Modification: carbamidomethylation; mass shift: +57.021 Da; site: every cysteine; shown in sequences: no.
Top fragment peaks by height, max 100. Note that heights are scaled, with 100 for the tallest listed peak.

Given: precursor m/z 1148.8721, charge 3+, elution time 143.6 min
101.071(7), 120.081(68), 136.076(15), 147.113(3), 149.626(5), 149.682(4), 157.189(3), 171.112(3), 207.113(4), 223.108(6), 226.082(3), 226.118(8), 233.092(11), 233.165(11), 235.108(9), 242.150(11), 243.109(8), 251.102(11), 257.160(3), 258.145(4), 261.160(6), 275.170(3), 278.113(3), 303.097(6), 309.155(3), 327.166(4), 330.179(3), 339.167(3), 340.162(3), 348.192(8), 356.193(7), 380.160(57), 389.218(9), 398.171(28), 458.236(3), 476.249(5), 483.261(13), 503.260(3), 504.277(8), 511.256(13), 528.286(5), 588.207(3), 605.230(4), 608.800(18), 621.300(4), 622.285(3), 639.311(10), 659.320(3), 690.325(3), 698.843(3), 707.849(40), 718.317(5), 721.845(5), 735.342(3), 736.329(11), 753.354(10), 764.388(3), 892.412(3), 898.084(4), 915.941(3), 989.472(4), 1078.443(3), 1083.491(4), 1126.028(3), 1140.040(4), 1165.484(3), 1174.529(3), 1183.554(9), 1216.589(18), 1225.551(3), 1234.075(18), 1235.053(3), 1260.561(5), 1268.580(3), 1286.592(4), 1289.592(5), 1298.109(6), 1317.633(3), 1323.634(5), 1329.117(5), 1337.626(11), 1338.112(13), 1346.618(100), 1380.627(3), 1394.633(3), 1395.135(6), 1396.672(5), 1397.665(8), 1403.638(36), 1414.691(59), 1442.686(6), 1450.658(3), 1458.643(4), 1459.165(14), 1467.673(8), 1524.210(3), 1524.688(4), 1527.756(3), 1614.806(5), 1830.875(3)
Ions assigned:
  147.113 y1
  275.170 y2
  504.277 y4
  1216.589 y10
  608.800 y10^2
  1317.633 y11
  659.320 y11^2
  1414.691 y12
  707.849 y12^2
  1527.756 y13
  764.388 y13^2
  1614.806 y14
  1830.875 y16
  915.941 y16^2
  989.472 y17^2
  1126.028 y19^2
  1183.554 y20^2
  1234.075 y21^2
  1298.109 y22^2
  1346.618 y23^2
  1403.638 y24^2
  1524.210 y26^2
  251.102 b2
  398.171 b3
  511.256 b4
  639.311 b5
  753.354 b6
  1467.673 b12
  257.160 y2-H2O
  258.145 y2-NH3
  1396.672 y12-H2O
  1397.665 y12-NH3
  698.843 y12-H2O^2
  1174.529 y20-H2O^2
  1225.551 y21-NH3^2
  1337.626 y23-H2O^2
  1338.112 y23-NH3^2
  1394.633 y24-H2O^2
  1395.135 y24-NH3^2
  1459.165 y25-NH3^2
  233.092 b2-H2O
  380.160 b3-H2O
  621.300 b5-H2O
  622.285 b5-NH3
  735.342 b6-H2O
  736.329 b6-NH3
  223.108 a2
  483.261 a4
  207.113 internal-SF-CO
  226.118 internal-PQ
  233.165 internal-FL-CO
  235.108 internal-SF
  242.150 internal-LQ
  243.109 internal-QN
  261.160 internal-FL
  309.155 internal-PQT-H2O
  327.166 internal-PQT
  330.179 internal-SFL-H2O
  340.162 internal-QNP
  348.192 internal-SFL
  356.193 internal-LQN
  389.218 internal-FLQ
  476.249 internal-SFLQ
  503.260 internal-FLQN
  101.071 imm(Q)
  120.081 imm(F)
  136.076 imm(Y)
Putative peptide: YSFLQNPQTS(fo)LCFSESIPTPSNREETQQK (likely)
Precursor neutral mass: 3443.594 Da

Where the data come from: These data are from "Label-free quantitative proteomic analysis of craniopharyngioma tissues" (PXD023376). Species sampled: Homo sapiens. Sample conditions: material: tumor tissue; clinical group: adamantinomatous craniopharyngioma. The protease here was trypsin. How were the spectra acquired? On Q Exactive Plus, using HCD.